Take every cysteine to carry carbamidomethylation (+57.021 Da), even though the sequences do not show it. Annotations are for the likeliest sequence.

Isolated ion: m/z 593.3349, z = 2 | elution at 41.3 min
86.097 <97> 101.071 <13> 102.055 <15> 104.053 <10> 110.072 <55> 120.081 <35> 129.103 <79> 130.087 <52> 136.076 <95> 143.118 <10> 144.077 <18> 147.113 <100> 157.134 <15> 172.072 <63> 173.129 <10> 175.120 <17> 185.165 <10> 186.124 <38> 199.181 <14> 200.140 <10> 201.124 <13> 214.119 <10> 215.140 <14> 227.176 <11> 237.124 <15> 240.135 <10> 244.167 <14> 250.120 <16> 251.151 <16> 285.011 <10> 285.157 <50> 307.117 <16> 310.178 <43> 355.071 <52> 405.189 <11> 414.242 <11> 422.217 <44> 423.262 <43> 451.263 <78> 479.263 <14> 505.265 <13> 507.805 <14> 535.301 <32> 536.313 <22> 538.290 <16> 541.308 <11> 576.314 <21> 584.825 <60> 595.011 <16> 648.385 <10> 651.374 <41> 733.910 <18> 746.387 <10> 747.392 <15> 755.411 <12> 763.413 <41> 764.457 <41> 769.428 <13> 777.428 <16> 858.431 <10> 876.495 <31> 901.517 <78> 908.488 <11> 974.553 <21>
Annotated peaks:
* 86.097 = Imm-L/I
* 110.072 = Imm-H
* 129.103 = y1-H2O
* 130.087 = y1-NH3
* 136.076 = Imm-Y
* 144.077 = a2
* 147.113 = y1
* 172.072 = b2
* 199.181 = int(II-CO)
* 227.176 = int(II)
* 251.151 = int(IH)
* 285.157 = b3
* 310.178 = y2
* 405.189 = b4-NH3
* 422.217 = b4
* 423.262 = y3
* 451.263 = y7^2
* 479.263 = int(HIID)
* 505.265 = int(IDLY)
* 507.805 = y8^2
* 535.301 = b5
* 536.313 = y9^2
* 538.290 = y4
* 584.825 = parent-NH3^2
* 648.385 = b6
* 651.374 = y5
* 746.387 = b7-NH3
* 763.413 = b7
* 764.457 = y6
* 876.495 = b8
* 901.517 = y7
Suggested sequence: NGIHIIDLYK 0.99
Molecular formula: C55H88N14O15; Calculated monoisotopic mass: 1184.6554 Da; Mass error: -0.1 ppm; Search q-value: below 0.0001; Neutral mass: 1184.655 Da; Order taken from the database: none

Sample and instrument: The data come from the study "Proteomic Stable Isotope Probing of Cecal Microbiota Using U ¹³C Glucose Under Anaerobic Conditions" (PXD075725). Proteins extracted from anaerobic cultures, FASP trypsin digestion (30 kDa filters), desalted; 1 µg peptides on XSelect CSH C18 nanoLC, 90 min gradient, Orbitrap Fusion DDA, HCD MS2 at 30,000 resolution, 5 m/z isolation window. Recorded for this sample: organism: mouse cecal microbiota; treatment: 100% U-13C glucose labelling; medium: deoxygenated M9 medium with 0.3 g/L sodium thioglycolate; setting: anaerobic incubation. Digestion was done with trypsin. Spectra were acquired by HCD fragmentation; the instrument was Orbitrap Fusion Lumos.